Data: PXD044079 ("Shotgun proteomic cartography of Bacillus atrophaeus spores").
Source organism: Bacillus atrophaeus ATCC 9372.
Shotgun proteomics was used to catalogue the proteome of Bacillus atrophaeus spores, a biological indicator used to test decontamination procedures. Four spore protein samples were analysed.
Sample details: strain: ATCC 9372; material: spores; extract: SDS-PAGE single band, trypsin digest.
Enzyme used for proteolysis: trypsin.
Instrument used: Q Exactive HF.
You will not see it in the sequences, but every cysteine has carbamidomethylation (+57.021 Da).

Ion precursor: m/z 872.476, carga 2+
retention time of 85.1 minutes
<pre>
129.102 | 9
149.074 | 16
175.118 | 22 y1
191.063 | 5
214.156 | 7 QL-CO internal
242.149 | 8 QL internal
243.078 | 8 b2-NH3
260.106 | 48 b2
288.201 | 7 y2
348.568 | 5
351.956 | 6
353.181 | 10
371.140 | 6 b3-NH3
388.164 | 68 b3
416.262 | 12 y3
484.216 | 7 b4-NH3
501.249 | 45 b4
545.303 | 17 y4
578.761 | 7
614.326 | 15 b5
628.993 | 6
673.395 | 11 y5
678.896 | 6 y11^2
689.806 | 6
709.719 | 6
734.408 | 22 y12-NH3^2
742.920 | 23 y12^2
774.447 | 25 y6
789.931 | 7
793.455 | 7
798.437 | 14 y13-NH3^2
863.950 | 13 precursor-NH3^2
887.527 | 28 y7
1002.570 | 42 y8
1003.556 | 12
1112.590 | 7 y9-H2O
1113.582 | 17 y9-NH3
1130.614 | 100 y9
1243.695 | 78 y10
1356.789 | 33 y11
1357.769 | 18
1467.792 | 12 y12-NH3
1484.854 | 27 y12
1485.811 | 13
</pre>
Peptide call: MQQLIQDITKEQLR, 0.99
Modified residues: none
Theoretical neutral mass: 1742.9349 Da
Cleavages seen: 12 of 13
From protein: Large ribosomal subunit protein bL19 (rplS, A0ABM5LW99)
Protein positions: 1-14
Precursor neutral mass: 1742.937 Da
Order not shown by the fragments: M1-Q2